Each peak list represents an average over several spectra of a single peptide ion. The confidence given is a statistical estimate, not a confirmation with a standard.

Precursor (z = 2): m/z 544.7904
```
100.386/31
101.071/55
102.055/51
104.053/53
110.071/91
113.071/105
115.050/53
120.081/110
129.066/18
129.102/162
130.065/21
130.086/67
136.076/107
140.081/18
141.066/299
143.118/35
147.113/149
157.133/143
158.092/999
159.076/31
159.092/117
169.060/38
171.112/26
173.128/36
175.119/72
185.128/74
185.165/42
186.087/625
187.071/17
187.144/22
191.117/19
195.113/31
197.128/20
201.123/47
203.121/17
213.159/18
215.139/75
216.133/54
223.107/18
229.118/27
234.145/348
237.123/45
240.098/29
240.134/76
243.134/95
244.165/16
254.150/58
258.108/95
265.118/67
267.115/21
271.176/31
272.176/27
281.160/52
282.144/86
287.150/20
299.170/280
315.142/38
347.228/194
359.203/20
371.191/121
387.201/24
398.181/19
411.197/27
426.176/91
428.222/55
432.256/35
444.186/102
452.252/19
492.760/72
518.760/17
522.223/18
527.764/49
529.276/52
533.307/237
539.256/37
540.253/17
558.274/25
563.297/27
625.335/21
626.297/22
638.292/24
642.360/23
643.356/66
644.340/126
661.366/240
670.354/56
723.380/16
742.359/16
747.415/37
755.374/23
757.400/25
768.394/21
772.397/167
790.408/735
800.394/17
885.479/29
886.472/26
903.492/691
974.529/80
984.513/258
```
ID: NALEQWLSK - 99%
PTMs: none; Backbone bonds with an ion: 8 of 8; Order taken from the database: none
Peak annotations: 101.071 = imm(Q); 102.055 = imm(E); 129.102 = y1-H2O; 130.086 = y1-NH3; 147.113 = y1; 157.133 = internal AL-CO; 158.092 = a2; 159.092 = imm(W); 169.060 = b2-NH3; 173.128 = internal LS-CO; 185.128 = internal AL; 186.087 = b2; 201.123 = internal LS; 215.139 = internal LE-CO; 216.133 = y2-H2O; 234.145 = y2; 240.098 = internal EQ-H2O; 243.134 = internal LE; 258.108 = internal EQ; 271.176 = a3; 281.160 = b3-H2O; 282.144 = b3-NH3; 287.150 = internal QW-CO; 299.170 = b3; 315.142 = internal QW; 347.228 = y3; 371.191 = internal LEQ; 387.201 = internal WLS; 426.176 = internal EQW-H2O; 428.222 = internal QWL; 444.186 = internal EQW; 452.252 = y7^2+; 533.307 = y4; 643.356 = y5-H2O; 644.340 = y5-NH3; 661.366 = y5; 772.397 = y6-H2O; 790.408 = y6; 885.479 = y7-H2O; 886.472 = y7-NH3; 903.492 = y7; 974.529 = y8

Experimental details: The sample comes from Escherichia coli. MS2 fragmentation method: HCD.